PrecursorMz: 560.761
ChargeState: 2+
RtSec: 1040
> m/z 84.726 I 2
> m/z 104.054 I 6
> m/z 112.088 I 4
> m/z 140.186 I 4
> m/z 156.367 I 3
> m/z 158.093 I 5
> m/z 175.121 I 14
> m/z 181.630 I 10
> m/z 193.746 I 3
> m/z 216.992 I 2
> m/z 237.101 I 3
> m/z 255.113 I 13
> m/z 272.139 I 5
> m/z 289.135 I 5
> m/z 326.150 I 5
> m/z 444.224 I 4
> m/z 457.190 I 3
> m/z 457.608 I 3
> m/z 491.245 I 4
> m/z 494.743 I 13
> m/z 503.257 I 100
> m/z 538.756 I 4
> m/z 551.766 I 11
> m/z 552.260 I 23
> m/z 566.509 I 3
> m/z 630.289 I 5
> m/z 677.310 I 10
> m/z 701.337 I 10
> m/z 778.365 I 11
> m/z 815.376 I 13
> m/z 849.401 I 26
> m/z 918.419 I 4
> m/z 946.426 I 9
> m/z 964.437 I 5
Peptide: DRATDAANMR, secure
Monoisotopic mass: 1119.5091 Da; Matched intensity: 87%; Cleavages seen: 8 of 9; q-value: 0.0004; Observed mass: 1119.507 Da
Fragment assignments:
104.05 → immonium M
112.09 → immonium R-NH3
158.09 → y1-NH3
175.12 → y1
255.11 → b2-NH3
272.14 → b2
289.14 → y2-NH3
326.15 → b3-NH3
444.22 → b4
491.25 → y4
494.74 → y9-NH3++
503.26 → y9++
551.77 → precursor-H2O++
552.26 → precursor-NH3++
630.29 → b6
677.31 → y6
701.34 → b7
778.37 → y7
815.38 → b8
849.40 → y8
918.42 → a9
946.43 → b9

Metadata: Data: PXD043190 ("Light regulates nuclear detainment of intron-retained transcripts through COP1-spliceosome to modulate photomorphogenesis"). Sample from Arabidopsis thaliana. Sample details: genotype: DCS1 overexpression (YFP tag); treatment: immunoprecipitation bait DCS1 (YFP tag). The proteins had been digested by trypsin. For these measurements the instrument was Orbitrap Fusion and fragmentation was done by HCD.